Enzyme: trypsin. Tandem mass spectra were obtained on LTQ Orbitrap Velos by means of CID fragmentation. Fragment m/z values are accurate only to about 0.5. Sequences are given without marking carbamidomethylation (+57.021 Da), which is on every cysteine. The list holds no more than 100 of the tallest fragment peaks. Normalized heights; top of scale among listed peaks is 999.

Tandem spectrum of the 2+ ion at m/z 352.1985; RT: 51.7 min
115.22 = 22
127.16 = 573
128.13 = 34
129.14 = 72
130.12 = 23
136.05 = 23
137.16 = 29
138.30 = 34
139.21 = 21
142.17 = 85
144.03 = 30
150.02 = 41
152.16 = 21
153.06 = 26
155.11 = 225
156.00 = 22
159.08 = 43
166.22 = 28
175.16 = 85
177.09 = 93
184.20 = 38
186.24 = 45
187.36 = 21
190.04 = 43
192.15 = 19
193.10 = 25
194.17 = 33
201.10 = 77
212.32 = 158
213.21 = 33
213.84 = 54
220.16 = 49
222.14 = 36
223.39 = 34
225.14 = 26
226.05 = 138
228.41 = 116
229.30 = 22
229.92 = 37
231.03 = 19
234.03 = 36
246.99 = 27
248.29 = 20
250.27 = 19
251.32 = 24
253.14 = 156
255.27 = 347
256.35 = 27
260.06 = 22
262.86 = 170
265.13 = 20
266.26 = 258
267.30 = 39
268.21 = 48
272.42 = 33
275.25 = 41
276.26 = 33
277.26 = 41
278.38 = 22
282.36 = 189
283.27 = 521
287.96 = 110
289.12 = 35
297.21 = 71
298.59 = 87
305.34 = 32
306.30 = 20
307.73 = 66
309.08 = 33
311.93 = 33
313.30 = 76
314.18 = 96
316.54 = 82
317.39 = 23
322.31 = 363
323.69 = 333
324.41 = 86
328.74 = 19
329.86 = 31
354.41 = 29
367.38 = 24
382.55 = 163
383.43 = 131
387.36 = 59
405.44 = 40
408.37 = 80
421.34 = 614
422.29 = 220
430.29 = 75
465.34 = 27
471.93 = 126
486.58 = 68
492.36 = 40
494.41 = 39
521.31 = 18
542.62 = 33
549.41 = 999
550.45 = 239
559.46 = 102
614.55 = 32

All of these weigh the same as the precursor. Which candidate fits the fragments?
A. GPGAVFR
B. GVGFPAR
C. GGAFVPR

Choice A (GPGAVFR). How many b and y ions match? 12 for A, 3 for B and 6 for C.

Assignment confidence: near certain
Peak labels: 549.41 is y5+ | 421.34 is y3+ | 127.16 is a2+ | 283.27 is b4+ | 322.31 is y2+ | 323.69 is y6++ | 550.45 is y5+ 13C | 155.11 is b2+ | 422.29 is y3+ 13C | 212.32 is b3+ | 175.16 is y1+ | 492.36 is y4+ | 184.20 is a3+ | 194.17 is b3-H2O+ | 137.16 is b2-H2O+